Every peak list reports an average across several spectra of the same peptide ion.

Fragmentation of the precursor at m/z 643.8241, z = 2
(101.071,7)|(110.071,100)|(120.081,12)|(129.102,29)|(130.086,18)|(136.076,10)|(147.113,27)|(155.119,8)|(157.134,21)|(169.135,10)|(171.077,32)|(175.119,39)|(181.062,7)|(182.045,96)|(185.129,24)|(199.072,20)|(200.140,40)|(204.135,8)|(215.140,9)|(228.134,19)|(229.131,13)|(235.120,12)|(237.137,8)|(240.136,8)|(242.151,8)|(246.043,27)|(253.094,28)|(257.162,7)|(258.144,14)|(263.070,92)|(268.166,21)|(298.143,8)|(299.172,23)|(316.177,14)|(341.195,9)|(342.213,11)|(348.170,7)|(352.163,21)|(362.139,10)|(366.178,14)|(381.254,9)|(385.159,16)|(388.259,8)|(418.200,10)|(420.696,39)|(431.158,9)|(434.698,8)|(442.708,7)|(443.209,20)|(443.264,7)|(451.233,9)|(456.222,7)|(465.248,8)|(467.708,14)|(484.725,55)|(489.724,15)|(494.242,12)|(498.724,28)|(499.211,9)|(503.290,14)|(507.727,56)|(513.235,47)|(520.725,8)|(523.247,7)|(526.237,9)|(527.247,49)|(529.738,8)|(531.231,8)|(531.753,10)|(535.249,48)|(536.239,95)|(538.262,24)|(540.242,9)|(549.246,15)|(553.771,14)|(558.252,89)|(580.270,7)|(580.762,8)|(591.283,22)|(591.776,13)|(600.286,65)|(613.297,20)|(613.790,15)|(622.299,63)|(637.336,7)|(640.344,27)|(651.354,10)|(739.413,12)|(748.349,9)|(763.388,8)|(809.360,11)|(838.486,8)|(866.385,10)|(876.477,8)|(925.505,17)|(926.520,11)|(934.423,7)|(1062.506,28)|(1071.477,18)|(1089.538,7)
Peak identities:
101.07: imm(Q)
110.07: imm(H)
129.10: y(1)-H2O
130.09: y(1)-NH3
147.11: y(1)
199.07: b(2)-CH4SO
257.16: y(2)-H2O
258.14: y(2)-NH3
263.07: b(2)
298.14: b(3)-CH4SO
362.14: b(3)
388.26: y(3)
431.16: b(4)-H2O
503.29: y(4)
640.34: y(5)
739.41: y(6)
838.49: y(7)
925.51: y(8)
926.52: y(8) 13C
Matches:
1. DM(ox)VSVVHDLQK [0.99]
Elemental formula: C54H91N15O19S; Bond coverage: 8 of 10

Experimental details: Organism of origin: Escherichia coli. Frag. method: HCD.